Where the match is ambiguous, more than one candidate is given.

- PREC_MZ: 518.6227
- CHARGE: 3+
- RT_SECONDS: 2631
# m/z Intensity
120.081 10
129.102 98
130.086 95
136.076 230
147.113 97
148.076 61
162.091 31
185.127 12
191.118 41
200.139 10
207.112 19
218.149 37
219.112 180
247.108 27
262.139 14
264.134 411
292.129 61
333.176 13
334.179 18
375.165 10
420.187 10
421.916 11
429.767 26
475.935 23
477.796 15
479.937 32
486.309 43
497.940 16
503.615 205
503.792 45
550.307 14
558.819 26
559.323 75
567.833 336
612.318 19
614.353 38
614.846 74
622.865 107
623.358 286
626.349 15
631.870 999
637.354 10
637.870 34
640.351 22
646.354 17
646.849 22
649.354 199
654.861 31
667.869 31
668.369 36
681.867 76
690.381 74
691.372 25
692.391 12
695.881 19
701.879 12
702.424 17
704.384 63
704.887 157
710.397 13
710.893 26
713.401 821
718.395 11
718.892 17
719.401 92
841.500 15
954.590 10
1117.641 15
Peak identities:
mz,ion
147.11,y(1) +K
218.15,y(2) +A
702.42,y(7)
429.77,y(8)++ +R
486.31,y(9)++ +L
631.87,y(11)++ +QY
713.40,y(12)++ +Y
475.94,y(12)+++
292.13,b(2) +[+57.0215]-AY
420.19,b(3) +Q
612.32,b(10)++
704.38,b(12)++ +IA
129.10,y(1)-H2O
130.09,y(1)-NH3
200.14,y(2)-H2O
841.50,y(8)-NH3
954.59,y(9)-NH3
477.80,y(9)-NH3++
1117.64,y(10)-NH3
559.32,y(10)-NH3++
622.87,y(11)-H2O++
623.36,y(11)-NH3++
704.89,y(12)-NH3++
264.13,a(2)
185.13,int IA
136.08,imm. Y
Proposed sequence: [+57.0215]-AYQYLRGARSIAK
Confidence in the match: 0.85
Next best: other, probability 0.15
Formula: C69H112N22O19; Calculated monoisotopic mass: 1552.8474 Da; Mass error: -0.7 ppm; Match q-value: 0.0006; Precursor neutral mass: 1552.846 Da

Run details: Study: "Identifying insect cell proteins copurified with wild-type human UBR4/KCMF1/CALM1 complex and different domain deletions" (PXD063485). The sample material stems from Trichoplusia ni. Protease used: trypsin. The instrument was Orbitrap Exploris 480, and the fragmentation method was HCD.